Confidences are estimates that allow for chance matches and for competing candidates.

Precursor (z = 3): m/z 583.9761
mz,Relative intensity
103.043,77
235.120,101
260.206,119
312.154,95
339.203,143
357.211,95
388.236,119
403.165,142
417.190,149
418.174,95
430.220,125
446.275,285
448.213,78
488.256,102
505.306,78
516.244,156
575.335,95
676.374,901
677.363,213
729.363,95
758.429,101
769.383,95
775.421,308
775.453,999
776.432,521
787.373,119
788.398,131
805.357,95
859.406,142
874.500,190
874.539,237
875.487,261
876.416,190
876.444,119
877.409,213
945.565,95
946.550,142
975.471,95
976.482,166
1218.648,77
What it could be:
#1 IDGVFGDTAVVTEWLK, probability 0.90
Modified residues: none; Chemical formula: C81H124N18O25; Calculated mass: 1748.8985 Da; Bond coverage: 6 of 15; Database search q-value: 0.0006; Protein: Putative ABC transporter arginine-binding protein 2 (artI, P30859); Location: 168-183; Neutral mass: 1748.906 Da
Identified fragments: 446.275 = y3; 516.244 = VTEW internal; 676.374 = y5; 775.421 = y6; 787.373 = b8-H2O; 805.357 = b8; 874.500 = y7; 876.416 = b9; 975.471 = b10; 1218.648 = y11

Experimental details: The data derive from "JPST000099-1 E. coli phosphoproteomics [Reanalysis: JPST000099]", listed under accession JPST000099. Biological source: Escherichia coli. The sample: extract: phosphopeptide enrichment. Protein digestion was performed with trypsin. The peptides were measured on TripleTOF 5600.